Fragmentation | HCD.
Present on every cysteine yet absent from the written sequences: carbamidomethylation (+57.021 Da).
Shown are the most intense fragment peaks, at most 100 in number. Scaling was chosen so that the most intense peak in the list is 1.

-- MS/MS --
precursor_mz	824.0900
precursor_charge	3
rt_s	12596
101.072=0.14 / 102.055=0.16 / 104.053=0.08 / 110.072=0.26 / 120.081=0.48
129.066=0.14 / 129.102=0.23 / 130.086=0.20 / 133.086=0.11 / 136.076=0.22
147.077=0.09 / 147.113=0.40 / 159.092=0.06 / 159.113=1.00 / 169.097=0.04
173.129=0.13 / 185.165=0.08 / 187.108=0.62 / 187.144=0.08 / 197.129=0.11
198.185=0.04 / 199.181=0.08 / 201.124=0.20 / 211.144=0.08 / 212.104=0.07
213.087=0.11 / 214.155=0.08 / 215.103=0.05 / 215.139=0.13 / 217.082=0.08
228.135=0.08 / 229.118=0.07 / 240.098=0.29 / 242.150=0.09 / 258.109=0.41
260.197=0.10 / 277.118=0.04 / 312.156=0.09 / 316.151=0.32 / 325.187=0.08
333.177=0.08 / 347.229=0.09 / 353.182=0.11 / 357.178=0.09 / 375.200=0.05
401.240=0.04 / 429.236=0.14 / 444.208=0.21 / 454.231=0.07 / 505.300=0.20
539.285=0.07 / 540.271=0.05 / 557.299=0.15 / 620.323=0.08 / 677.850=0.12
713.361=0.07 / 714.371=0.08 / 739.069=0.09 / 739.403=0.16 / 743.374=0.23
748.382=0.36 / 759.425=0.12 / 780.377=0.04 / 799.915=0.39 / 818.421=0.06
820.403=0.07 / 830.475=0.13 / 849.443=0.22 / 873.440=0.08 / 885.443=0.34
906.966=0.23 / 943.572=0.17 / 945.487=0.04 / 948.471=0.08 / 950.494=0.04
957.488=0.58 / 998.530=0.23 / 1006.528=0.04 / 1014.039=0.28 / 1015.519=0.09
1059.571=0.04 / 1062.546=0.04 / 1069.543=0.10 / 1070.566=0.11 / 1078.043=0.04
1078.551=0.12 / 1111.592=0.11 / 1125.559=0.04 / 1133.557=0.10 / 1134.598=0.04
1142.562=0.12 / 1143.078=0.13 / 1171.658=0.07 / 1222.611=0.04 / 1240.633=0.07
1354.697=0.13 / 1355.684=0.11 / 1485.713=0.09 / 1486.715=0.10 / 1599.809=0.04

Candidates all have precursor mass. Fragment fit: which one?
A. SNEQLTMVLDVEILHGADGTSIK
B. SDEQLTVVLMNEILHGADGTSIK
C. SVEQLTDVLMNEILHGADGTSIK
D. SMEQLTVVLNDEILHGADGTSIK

Answer: C
Matched ions (b and y): 12 for A, 17 for B, 25 for C and 11 for D.

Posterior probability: 0.99
Marked peaks:
ion	m/z
imm. Q	101.07
imm. E	102.06
imm. M	104.05
imm. H	110.07
int GA	129.07
y1-H2O	129.10
y1-NH3	130.09
y1	147.11
a2	159.11
b2-H2O	169.10
int SI-CO	173.13
b2	187.11
int LT-CO	187.14
int LT-H2O	197.13
int SI	201.12
int QL-CO	214.16
int DV	215.10
int LT	215.14
int TD	217.08
int VE	229.12
int EQ-H2O	240.10
int QL	242.15
int EQ	258.11
y2	260.20
b3	316.15
y3	347.23
int VEQ	357.18
int LTDV	429.24
b4	444.21
y5	505.30
b5-H2O	539.29
b5-NH3	540.27
b5	557.30
y6	620.32
y13²⁺	677.85
y14²⁺	743.37
y8	748.38
y15²⁺	799.92
prec-NH3³⁺	818.42
y16²⁺	849.44
y9	885.44
y17²⁺	906.97
y18-H2O²⁺	948.47
y18²⁺	957.49
y10	998.53
y19²⁺	1014.04
y20-NH3²⁺	1069.54
y20²⁺	1078.04
y11	1111.59
y21-H2O²⁺	1133.56
y21²⁺	1142.56
y12	1240.63
y13	1354.70
y14	1485.71
y14 13C	1486.72